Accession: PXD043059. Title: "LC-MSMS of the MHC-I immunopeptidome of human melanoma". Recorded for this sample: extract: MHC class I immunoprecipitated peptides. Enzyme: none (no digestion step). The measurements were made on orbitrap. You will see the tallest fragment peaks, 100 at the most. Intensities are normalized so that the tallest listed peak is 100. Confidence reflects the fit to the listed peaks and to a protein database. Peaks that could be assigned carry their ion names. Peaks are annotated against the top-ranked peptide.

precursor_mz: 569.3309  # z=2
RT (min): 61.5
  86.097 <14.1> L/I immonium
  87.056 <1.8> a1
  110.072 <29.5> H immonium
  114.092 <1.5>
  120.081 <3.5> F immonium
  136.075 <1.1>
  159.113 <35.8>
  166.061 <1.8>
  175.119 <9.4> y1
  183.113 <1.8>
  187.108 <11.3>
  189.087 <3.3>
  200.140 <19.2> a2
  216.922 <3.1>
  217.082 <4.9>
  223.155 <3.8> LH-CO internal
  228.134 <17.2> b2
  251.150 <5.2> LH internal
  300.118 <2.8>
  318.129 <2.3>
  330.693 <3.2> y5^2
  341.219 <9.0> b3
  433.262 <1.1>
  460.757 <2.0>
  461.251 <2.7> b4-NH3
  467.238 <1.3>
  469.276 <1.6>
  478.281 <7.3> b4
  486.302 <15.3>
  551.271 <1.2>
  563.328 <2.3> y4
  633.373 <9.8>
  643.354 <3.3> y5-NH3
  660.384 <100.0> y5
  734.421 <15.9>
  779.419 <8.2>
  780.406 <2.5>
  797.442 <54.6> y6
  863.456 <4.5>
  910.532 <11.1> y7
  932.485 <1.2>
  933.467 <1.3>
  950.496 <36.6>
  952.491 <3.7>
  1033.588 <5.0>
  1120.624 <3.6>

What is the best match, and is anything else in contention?
NLLHPIFQR
Conf.: confident
Other contenders: -
Probably co-isolated: SVSETFPTLR/2 at m/z 568.80, with 187.11 (b2), 486.30 (y4), 633.37 (y5), 734.42 (y6), 950.50 (y8)